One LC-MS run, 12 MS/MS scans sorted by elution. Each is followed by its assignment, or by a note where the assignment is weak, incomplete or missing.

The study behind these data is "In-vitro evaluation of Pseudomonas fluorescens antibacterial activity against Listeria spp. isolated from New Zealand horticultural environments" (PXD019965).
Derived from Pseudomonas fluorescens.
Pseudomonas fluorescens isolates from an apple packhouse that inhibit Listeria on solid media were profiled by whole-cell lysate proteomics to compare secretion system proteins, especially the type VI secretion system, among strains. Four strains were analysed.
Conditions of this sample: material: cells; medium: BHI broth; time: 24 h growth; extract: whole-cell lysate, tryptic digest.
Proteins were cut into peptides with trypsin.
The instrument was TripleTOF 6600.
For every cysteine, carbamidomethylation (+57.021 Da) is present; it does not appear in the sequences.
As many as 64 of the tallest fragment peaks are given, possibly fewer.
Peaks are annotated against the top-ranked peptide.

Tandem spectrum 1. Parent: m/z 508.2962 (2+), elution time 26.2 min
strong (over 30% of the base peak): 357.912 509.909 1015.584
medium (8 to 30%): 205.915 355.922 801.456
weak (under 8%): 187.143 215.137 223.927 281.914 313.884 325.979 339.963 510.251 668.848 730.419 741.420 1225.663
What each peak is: y6 730.419, y7 801.456, b2 215.137, b7 741.420, a2 187.143, precursor 1015.584
Peptide call: TLAAVREQK
Conf.: 70%
Not ruled out: TLAALRDQK, 20%
More than one peptide fits the precursor and some of the fragments.

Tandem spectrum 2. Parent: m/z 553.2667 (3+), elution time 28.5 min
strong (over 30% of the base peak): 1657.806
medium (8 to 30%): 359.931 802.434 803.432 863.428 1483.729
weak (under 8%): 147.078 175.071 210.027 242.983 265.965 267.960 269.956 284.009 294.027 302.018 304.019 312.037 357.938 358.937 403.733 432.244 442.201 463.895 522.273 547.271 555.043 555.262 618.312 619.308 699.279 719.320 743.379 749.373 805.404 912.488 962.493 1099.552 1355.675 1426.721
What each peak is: y13 1355.675, y14 1426.721, y15 1483.729, b2 175.071, a2 147.078, precursor-H2O³⁺ 547.271
Peptide call: SSGAGGQHVNTTDSAIR
Conf.: 60%

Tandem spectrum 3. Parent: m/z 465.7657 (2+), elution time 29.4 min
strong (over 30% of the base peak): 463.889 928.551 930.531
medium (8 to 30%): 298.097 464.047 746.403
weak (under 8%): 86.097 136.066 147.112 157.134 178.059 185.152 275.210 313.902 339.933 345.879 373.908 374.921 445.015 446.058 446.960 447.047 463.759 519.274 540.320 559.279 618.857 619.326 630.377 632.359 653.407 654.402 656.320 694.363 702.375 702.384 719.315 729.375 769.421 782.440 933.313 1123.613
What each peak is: y1 147.112, y2 275.210, y4 519.274, y5 632.359, y6 746.403, b6 656.320, y6-NH3 729.375, a2 157.134, imm(L/I) 86.097
Peptide call: AINLEDKK
Conf.: 90%

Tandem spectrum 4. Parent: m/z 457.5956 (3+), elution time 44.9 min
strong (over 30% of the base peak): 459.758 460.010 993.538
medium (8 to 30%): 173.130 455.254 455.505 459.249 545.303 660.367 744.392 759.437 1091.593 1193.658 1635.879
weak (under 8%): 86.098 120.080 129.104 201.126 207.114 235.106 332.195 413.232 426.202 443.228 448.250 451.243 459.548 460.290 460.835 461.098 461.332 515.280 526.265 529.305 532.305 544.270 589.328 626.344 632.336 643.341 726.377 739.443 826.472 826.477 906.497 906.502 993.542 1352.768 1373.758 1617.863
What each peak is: y4 448.250, y5 545.303, y6 632.336, b5 529.305, b7 739.443, b8 826.477, b9-NH3 906.502, imm(L/I) 86.098
Peptide call: TRIGTPLSPTATR
Conf.: 90%

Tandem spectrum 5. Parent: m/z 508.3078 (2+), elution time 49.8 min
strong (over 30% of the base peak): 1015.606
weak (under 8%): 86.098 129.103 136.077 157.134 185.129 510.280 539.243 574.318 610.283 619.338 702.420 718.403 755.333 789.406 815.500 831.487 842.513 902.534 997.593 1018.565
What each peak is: y6 574.318, y7 702.420, y8 815.500, y9 902.534, y1-H2O 129.103, imm(L/I) 86.098
Peptide call: LSIKDVAAAK
Conf.: 90%

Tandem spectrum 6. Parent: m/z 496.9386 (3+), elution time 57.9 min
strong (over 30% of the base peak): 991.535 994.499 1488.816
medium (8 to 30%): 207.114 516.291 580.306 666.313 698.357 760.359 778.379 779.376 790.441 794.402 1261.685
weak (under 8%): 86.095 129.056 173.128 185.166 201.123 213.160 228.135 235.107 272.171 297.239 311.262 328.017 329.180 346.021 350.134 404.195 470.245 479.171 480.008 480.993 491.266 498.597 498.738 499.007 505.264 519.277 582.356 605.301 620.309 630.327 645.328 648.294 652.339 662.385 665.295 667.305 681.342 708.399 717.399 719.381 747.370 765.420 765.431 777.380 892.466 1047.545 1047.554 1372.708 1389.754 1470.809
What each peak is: y6 717.399, y9 1047.554, y11 1261.685, y12 1389.754, b2 228.135, b3 329.180, y12-NH3 1372.708, precursor-NH3³⁺ 491.266, precursor 1488.816, imm(L/I) 86.095
Peptide call: VQTISDKLCLSPK
Conf.: 90%

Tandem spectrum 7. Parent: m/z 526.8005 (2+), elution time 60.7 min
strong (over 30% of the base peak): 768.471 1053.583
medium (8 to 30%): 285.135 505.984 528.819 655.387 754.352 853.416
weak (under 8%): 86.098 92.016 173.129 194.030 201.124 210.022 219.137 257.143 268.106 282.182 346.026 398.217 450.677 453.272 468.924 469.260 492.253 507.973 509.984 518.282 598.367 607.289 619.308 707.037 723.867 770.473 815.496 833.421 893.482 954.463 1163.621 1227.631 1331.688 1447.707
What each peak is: y5 598.367, y6 655.387, y7 768.471, y8²⁺ 453.272, b2 285.135, b3 398.217, a2 257.143, imm(L/I) 86.098
Peptide call: FHLGPVLNR
Conf.: 99%

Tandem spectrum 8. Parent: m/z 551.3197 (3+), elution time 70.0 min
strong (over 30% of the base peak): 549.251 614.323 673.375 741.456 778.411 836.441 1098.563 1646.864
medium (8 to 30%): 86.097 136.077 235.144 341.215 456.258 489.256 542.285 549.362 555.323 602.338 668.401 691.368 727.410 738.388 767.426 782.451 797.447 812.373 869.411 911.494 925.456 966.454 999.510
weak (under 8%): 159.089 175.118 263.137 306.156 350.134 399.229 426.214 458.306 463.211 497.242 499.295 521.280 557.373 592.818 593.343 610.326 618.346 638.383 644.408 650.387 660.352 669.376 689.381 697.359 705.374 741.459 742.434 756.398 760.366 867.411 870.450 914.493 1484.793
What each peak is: y1 175.118, y4 458.306, y5 557.373, y6 644.408, y7 741.459, b4 456.258, b5 555.323, b6 668.401, b7 782.451, b8 911.494, b6-H2O 650.387, imm(L/I) 86.097
Peptide call: ERGIVLNEPSVVAIR
Conf.: 90%

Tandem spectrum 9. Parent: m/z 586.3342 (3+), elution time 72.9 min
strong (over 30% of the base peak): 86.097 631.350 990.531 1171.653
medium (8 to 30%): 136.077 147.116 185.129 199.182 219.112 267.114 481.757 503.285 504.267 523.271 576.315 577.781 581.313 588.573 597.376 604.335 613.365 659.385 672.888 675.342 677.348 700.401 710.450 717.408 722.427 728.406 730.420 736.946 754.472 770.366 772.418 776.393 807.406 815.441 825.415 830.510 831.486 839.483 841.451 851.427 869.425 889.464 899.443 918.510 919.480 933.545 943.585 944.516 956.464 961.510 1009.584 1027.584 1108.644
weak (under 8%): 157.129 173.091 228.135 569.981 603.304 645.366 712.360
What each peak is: y4 503.285, y5 631.350, y6 730.420, y8 918.510, b6 597.376, b7 710.450, b8 839.483, b10 1027.584, y13-NH3²⁺ 728.406, b10-H2O 1009.584, b11-H2O 1108.644, imm(L/I) 86.097
Peptide call: KGVVVNIESTVQSIQR
Conf.: 90%

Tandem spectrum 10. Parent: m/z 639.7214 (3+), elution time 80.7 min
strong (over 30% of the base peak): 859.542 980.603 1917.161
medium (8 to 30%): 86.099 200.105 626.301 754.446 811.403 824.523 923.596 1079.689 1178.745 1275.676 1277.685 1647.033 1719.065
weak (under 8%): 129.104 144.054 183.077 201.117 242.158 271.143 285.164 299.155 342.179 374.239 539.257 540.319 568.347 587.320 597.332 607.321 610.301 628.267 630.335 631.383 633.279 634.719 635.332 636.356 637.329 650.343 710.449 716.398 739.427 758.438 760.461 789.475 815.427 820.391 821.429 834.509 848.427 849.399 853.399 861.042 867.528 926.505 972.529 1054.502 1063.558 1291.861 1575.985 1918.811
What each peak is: y8 923.596, y9 980.603, y10 1079.689, y11 1178.745, y13²⁺ 710.449, y15 1575.985, y16 1647.033, y17²⁺ 859.542, b2 200.105, b3 271.143, b4 342.179, y1-H2O 129.104, b2-NH3 183.077, precursor 1917.161, imm(L/I) 86.099
Peptide call: AQAAGVQLVVGPLEKPLVK
Conf.: 90%

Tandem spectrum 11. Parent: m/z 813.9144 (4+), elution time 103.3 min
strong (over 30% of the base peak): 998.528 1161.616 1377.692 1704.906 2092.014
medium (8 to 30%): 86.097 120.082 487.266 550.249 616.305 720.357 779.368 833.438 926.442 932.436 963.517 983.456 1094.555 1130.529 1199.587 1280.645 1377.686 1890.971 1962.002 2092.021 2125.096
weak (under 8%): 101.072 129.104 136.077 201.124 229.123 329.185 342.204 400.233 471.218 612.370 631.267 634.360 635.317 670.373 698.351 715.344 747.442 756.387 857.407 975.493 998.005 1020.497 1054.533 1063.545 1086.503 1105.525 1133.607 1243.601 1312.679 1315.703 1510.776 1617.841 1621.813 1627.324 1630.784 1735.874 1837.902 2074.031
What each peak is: y5 634.360, y6 747.442, y8 963.517, y9 1094.555, y10 1280.645, y11 1377.692, y13 1621.813, y14 1735.874, y17²⁺ 998.005, y18 2092.021, y23²⁺ 1377.686, y25³⁺ 975.493, b2 201.124, b3 329.185, b6 612.370, b10 1161.616, b12 1315.703, y1-H2O 129.104, y18-H2O 2074.031, internal PGTTN 471.218, internal KEEY 550.249, imm(L/I) 86.097, imm(Q) 101.072, imm(F) 120.082, imm(Y) 136.077
Peptide call: LSQIGLKEEYPGTTNPFPWMSEIMDLKK
Conf.: 99%

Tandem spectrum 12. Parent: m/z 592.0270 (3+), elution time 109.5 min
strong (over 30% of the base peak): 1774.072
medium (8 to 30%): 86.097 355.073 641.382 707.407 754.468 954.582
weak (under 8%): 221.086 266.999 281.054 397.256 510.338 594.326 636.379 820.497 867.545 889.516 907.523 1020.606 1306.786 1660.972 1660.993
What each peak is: y3 397.256, y4 510.338, y5 641.382, y6 754.468, y7 867.545, y8 954.582, y12 1306.786, y16 1660.972, b7 636.379, b8 707.407, b9 820.497, b10 907.523, b11 1020.606, b10-H2O 889.516, precursor 1774.072, imm(L/I) 86.097
Peptide call: IPGVTPAAISLLMIHLK
Conf.: 99%